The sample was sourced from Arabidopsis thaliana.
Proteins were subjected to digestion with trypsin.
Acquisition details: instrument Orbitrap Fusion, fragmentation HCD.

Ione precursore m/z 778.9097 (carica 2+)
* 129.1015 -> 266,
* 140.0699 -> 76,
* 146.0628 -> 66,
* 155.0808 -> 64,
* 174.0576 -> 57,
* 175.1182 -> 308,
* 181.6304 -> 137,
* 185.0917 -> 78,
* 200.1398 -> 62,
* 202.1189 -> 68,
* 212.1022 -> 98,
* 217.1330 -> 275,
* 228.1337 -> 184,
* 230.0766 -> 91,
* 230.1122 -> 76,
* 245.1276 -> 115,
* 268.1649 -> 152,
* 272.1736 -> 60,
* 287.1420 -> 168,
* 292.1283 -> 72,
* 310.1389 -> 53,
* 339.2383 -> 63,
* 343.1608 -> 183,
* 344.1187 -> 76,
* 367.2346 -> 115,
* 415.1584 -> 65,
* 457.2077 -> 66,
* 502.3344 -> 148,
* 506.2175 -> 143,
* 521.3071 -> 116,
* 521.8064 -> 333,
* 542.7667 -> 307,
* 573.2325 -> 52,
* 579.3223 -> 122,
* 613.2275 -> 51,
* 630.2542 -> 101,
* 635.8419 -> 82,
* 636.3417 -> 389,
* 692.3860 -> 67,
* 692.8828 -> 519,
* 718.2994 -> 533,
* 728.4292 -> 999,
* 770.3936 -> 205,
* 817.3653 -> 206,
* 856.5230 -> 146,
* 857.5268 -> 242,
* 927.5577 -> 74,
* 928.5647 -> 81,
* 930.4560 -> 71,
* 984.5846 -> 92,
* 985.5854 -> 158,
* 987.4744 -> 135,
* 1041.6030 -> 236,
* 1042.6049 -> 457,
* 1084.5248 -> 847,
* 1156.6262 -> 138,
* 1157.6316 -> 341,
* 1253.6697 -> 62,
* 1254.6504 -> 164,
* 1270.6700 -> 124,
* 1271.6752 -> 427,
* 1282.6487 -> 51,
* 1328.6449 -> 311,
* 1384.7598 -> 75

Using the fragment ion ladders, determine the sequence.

Precursor: m/z 778.9097; charge: 2+; neutral mass: 1555.805 Da.

The y ions, taken from the C-terminus, build up from water plus a proton (19.018):
y1 175.1182: +156.1004 = R
y? 502.3344: +327.2162 = a gap, left open
y? 728.4292: +226.0948 = a mass that would fit E + P
y? 856.5230: +128.0938 = K
y? 927.5577: +71.0347 = A
y? 984.5846: +57.0269 = G
y? 1041.6030: +57.0184 = G
y? 1156.6262: +115.0232 = D
y? 1270.6700: +114.0438 = N
Subtracting the last y ion from MH+: 286.14 = a gap, left open

Start at 1.007 (a proton) and follow the b series from the N-terminus:
b1 174.0576: +173.0503 = M with the terminal +42.01
b2 287.1420: +113.0844 = L/I
b? 573.2325: +286.0905 = a gap, left open
b? 630.2542: +57.0217 = G

That gives [Acetyl]-MLNDGGAK[gap 226.0948][gap 327.2162]R; these steps do not settle the rest. Read L as L or I.

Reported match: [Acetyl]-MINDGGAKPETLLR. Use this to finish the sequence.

Gap 226.0948 -> PE (226.095)
Gap 327.2162 -> TLL (327.216)
The peptide's calculated mass is 1555.803 Da.

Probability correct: 99%
Annotation: 175.1182 y1, 502.3344 y4, 728.4292 y6, 856.5230 y7, 927.5577 y8, 984.5846 y9, 1041.6030 y10, 521.3071 y10²⁺, 1156.6262 y11, 1270.6700 y12, 635.8419 y12²⁺, 692.3860 y13²⁺, 174.0576 b1, 287.1420 b2, 573.2325 b5, 630.2542 b6, 613.2275 b6-NH3, 146.0628 a1, 770.3936 p-NH3²⁺, 230.0766 internal DGG, 343.1608 internal IND, 344.1187 internal NDGG, 928.5647 y8 iso1